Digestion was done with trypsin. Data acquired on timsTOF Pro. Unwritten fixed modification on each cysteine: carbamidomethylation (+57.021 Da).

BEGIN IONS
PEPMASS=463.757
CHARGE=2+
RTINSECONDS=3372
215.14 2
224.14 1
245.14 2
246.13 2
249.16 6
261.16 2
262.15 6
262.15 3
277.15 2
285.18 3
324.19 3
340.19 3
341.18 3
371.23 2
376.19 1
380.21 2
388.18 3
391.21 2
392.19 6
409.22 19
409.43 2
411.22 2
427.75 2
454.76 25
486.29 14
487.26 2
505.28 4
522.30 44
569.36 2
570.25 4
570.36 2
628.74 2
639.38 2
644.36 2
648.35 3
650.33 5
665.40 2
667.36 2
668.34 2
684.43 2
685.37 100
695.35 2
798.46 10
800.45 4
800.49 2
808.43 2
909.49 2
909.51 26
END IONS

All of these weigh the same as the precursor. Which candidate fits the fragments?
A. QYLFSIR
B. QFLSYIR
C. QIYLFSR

Option C, QIYLFSR. Per candidate, the matched b and y ions number 2 for A, 1 for B and 5 for C.

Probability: 99%
Peak annotations: b2-H2O 224.14; internal IY-CO 249.16; y2 262.15; internal IY 277.15; b3-NH3 388.18; y3-H2O 391.21; y3-NH3 392.19; y3 409.22; parent-H2O²⁺ 454.76; y4-NH3 505.28; y4 522.30; b5-NH3 648.35; y5-H2O 667.36; y5-NH3 668.34; y5 685.37; y6 798.46